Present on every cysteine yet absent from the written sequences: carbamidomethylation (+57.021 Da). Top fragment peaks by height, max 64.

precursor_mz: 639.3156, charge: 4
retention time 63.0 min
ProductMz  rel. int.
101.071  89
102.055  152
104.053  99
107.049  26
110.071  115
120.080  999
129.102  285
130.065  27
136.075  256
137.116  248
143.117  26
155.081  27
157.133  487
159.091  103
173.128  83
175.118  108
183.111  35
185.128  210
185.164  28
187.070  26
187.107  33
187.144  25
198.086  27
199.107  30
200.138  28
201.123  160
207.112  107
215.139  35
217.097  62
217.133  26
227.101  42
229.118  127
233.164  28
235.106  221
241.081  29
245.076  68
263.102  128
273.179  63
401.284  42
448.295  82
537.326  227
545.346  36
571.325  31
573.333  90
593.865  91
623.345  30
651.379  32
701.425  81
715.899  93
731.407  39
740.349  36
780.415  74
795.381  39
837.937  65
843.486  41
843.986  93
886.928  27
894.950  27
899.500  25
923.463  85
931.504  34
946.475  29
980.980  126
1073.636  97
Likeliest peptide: ALFDFN[Deamidated]GNDEEDLPFKKGDILR (0.99)
Molecular formula: C115H172N28O38
Error: -2.1 ppm
Matched intensity: 60%
Species: Homo sapiens
Residues the ladder does not order: A1-L2, F3-F5, P14-K16, G18-D19
Ions assigned:
m/z 175.118: y1
m/z 401.284: y3
m/z 573.333: y5
m/z 701.425: y6
m/z 1073.636: y9
m/z 537.326: y9²⁺
m/z 593.865: y10²⁺
m/z 651.379: y11²⁺
m/z 715.899: y12²⁺
m/z 780.415: y13²⁺
m/z 837.937: y14²⁺
m/z 894.950: y15²⁺
m/z 923.463: y16²⁺
m/z 980.980: y17²⁺
m/z 185.128: b2
m/z 157.133: a2
m/z 201.123: int DL-CO
m/z 229.118: int DL
m/z 235.106: int FD-CO
m/z 245.076: int DE
m/z 263.102: int FD
m/z 102.055: imm E
m/z 120.080: imm F

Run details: The sample comes from Homo sapiens. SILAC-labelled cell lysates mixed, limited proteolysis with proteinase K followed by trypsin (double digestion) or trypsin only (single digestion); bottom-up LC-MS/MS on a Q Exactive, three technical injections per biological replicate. Conditions of this sample: material: cell lysate; method: SILAC, Q Exactive; silac pair: MCF-10A vs MCF-7. Digestion of the proteins employed trypsin. The fragments were produced by HCD.